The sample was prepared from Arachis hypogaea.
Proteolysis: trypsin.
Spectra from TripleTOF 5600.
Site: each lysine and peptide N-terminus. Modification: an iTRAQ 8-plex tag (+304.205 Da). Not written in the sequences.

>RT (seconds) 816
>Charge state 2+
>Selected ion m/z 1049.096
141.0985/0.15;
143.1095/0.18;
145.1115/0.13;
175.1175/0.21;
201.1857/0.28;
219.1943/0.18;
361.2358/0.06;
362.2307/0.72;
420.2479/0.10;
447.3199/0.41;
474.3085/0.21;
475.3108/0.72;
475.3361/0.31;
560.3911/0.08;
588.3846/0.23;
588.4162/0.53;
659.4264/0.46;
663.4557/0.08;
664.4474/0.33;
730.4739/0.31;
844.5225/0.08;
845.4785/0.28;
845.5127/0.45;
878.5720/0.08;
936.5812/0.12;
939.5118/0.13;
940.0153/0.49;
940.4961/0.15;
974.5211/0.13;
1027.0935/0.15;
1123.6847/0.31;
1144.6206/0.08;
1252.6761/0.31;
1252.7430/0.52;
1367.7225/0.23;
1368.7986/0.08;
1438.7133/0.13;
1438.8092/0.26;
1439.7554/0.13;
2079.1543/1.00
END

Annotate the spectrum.
ion	m/z
y1 +R	175.1175
y3 +GK	664.4474
y5 +TI	878.5720
y8 +STG	1123.6847
y10 +DE	1367.7225
b1 +G	362.2307
b2 +I	475.3108
b4 +LA	659.4264
b5 +A	730.4739
b6 +D	845.5127
b7 +E	974.5211
b9-18	1144.6206
a2	447.3199

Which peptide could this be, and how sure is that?
GILAADESTGTIGKR (0.99)